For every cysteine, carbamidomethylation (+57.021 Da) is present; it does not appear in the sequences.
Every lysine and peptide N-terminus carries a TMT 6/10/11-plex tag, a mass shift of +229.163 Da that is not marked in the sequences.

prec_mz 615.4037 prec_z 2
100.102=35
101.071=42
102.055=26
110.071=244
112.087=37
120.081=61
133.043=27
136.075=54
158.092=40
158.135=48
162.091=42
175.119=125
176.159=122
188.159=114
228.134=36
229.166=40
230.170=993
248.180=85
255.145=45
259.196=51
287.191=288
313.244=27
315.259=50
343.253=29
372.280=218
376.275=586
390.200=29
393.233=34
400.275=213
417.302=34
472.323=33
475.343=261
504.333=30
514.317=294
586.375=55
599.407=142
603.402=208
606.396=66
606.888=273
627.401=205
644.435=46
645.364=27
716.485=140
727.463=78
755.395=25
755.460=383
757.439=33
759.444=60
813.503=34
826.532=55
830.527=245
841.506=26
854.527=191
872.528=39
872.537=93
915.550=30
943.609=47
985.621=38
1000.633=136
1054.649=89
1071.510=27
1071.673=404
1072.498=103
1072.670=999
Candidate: GINLQVK [99%]
Molecular formula: C50[13C]8H102N12[15N]2O14
Calculated mass: 1228.7909 Da
Precursor error: +1.6 ppm
Explained intensity: 59%
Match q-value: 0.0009
From protein: Uncharacterized protein (NEMVEDRAFT_v1g248270, A7SZV2)
Taxon: Nematostella vectensis
Neutral mass: 1228.793 Da
Explained peaks:
100.102=35 <unassigned>
101.071=42 <immonium Q>
102.055=26 <unassigned>
110.071=244 <unassigned>
112.087=37 <unassigned>
120.081=61 <unassigned>
133.043=27 <unassigned>
136.075=54 <unassigned>
158.092=40 <unassigned>
158.135=48 <unassigned>
162.091=42 <unassigned>
175.119=125 <unassigned>
176.159=122 <unassigned>
188.159=114 <unassigned>
228.134=36 <int. IN>
229.166=40 <unassigned>
230.170=993 <tag ion>
248.180=85 <unassigned>
255.145=45 <unassigned>
259.196=51 <a1>
287.191=288 <b1>
313.244=27 <unassigned>
315.259=50 <unassigned>
343.253=29 <unassigned>
372.280=218 <a2>
376.275=586 <y1>
390.200=29 <unassigned>
393.233=34 <unassigned>
400.275=213 <b2>
417.302=34 <unassigned>
472.323=33 <unassigned>
475.343=261 <y2>
504.333=30 <unassigned>
514.317=294 <b3>
586.375=55 <y3-NH3>
599.407=142 <a4>
603.402=208 <y3>
606.396=66 <parent-H2O²⁺>
606.888=273 <parent-NH3²⁺>
627.401=205 <b4>
644.435=46 <unassigned>
645.364=27 <unassigned>
716.485=140 <y4>
727.463=78 <a5>
755.395=25 <unassigned>
755.460=383 <b5>
757.439=33 <unassigned>
759.444=60 <unassigned>
813.503=34 <y5-NH3>
826.532=55 <a6>
830.527=245 <y5>
841.506=26 <unassigned>
854.527=191 <b6>
872.528=39 <unassigned>
872.537=93 <unassigned>
915.550=30 <unassigned>
943.609=47 <y6>
985.621=38 <unassigned>
1000.633=136 <unassigned>
1054.649=89 <unassigned>
1071.510=27 <unassigned>
1071.673=404 <unassigned>
1072.498=103 <unassigned>
1072.670=999 <unassigned>

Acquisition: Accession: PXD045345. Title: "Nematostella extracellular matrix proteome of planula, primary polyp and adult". Sample origin: Nematostella vectensis. Sample conditions: material: decellularized mesoglea (extracellular matrix). Enzyme used for proteolysis: trypsin. For these measurements the instrument was Q Exactive.